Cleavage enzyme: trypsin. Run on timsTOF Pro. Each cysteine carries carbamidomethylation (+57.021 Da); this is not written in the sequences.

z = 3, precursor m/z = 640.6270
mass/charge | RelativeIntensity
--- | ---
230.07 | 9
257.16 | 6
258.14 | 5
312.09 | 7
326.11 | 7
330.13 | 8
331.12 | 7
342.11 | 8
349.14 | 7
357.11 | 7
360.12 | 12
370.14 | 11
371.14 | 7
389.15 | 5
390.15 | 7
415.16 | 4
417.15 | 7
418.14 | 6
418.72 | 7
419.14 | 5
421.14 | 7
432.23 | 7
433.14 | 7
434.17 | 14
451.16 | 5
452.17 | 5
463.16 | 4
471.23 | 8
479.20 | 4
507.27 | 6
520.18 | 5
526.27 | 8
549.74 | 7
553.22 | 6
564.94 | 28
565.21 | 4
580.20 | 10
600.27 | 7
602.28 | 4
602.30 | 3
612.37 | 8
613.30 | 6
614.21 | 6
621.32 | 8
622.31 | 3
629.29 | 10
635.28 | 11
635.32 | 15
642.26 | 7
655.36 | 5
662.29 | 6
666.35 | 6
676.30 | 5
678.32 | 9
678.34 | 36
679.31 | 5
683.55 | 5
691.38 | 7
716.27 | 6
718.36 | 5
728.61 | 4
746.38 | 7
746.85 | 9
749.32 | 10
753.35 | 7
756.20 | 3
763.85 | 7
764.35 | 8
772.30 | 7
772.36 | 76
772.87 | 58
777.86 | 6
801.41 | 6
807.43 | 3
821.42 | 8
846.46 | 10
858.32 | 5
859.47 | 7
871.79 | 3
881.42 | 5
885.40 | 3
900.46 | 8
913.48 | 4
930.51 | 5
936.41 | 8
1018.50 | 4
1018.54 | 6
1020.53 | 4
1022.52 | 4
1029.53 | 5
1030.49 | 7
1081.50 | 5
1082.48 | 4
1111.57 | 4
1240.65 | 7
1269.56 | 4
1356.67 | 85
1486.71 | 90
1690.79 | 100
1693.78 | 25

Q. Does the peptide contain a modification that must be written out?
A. No reportable modification.

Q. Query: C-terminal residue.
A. Lysine, i.e. K.

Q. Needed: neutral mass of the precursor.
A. That works out to 1918.859 Da: (m/z − 1.00728) × 3.

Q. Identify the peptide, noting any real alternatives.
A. {"DNFGMDFYALRDEAQK": "99%"}

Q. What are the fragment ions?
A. y14 = 1690.79, y12 = 1486.71, y13^2+ = 772.36, y11^2+ = 678.34, b4 = 434.17, b3-NH3 = 360.12, y13-NH3^2+ iso1 = 764.35, y13-NH3^2+ = 763.85, y6 = 746.38, b4-NH3 = 417.15, y7 = 859.47, y10 = 1240.65, y2-H2O = 257.16, y8 = 930.51, y2-NH3 = 258.14, y15^3+ = 602.28, y8-NH3 = 913.48, b5 = 565.21